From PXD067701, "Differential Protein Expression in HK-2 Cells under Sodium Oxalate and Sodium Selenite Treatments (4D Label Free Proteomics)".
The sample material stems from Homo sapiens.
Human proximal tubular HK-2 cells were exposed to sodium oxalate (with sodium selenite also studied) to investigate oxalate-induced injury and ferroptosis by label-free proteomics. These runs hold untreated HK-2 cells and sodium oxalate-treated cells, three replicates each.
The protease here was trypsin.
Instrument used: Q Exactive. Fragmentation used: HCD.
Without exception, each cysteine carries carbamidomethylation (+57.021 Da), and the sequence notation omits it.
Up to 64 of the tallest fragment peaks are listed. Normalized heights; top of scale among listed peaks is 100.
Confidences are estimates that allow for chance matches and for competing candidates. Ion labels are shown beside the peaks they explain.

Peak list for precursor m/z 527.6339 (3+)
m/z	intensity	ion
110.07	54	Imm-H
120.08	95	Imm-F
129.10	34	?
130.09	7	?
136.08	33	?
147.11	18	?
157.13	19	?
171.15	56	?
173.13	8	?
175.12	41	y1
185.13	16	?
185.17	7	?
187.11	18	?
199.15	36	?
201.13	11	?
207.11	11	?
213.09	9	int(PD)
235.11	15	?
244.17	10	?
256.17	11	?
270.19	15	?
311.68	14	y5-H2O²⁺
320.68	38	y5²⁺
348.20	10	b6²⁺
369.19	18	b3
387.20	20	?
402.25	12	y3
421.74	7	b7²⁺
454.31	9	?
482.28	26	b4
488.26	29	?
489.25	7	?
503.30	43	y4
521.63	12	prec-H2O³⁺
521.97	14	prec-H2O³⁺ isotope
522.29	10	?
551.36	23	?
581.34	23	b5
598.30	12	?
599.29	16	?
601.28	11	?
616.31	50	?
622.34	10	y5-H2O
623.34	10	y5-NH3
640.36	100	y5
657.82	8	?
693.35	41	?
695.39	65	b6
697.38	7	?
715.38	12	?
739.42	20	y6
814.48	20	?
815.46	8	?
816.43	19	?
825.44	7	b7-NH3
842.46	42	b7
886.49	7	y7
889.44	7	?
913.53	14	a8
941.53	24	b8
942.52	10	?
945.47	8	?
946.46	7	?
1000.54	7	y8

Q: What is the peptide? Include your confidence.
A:
#1 RPDIVNFVHTNLR (0.99)

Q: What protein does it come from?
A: Large ribosomal subunit protein uL4 (RPL4, P36578), residues 33 to 45.

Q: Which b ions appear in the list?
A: b3, b4, b5, b6, b7 and b8.

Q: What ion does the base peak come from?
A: The ion observed at m/z 640.36 is y5. It represents the last 5 residues (HTNLR), charge 1+.

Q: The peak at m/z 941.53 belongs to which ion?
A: Assignment for m/z 941.53: b8, i.e. the first 8 residues (RPDIVNFV), charge 1+.